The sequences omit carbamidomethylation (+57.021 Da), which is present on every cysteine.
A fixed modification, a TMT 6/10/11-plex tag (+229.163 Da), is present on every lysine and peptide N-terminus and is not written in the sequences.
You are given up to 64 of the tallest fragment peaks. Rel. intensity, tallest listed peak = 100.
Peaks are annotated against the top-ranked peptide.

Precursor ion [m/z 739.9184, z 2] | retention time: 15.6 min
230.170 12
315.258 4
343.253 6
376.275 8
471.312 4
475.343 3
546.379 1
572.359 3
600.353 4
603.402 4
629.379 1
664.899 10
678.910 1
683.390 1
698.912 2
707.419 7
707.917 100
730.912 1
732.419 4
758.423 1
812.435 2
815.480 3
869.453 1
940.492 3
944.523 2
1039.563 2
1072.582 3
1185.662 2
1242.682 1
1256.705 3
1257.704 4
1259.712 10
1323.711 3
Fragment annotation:
376.275  y1 +K
475.343  y2 +V
546.379  y3 +A
603.402  y4 +G
343.253  b1 +L
471.312  b2 +Q
600.353  b3 +E
815.480  y6-CH4SO
944.523  y7-CH4SO
1072.582  y8-CH4SO
683.390  b4-CH4SO
812.435  b5-CH4SO
869.453  b6-CH4SO
940.492  b7-CH4SO
1039.563  b8-CH4SO
315.258  a1
572.359  a3
707.917  precursor-CH4SO^2+
730.912  precursor-H2O^2+
230.170  cleaved tag
Match: LQEM[Oxidation]EGAVK
Conf.: 99%
Modified residues: oxidation on M4 | Formula: C58[13C]8H113N13[15N]2O20S | Precursor mass error: +0.4 ppm | Matched intensity: 77% | Bond coverage: 7 of 8 | Protein match: Myosin-11 (MYH11, P10587) | Protein's organism: Gallus gallus | Neutral mass: 1477.822 Da

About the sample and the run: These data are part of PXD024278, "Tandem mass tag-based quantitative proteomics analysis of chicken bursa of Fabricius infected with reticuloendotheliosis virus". The origin of the sample is Gallus gallus. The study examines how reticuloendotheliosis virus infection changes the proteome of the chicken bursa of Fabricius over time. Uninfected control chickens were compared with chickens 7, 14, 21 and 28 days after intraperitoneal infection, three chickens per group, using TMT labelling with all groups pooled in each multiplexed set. Sample conditions: strain: specific-pathogen-free chicken; material: bursa of Fabricius; fraction: 5. Digestion enzyme: trypsin. The mass spectrometer used was Q Exactive Plus, with HCD as the fragmentation method.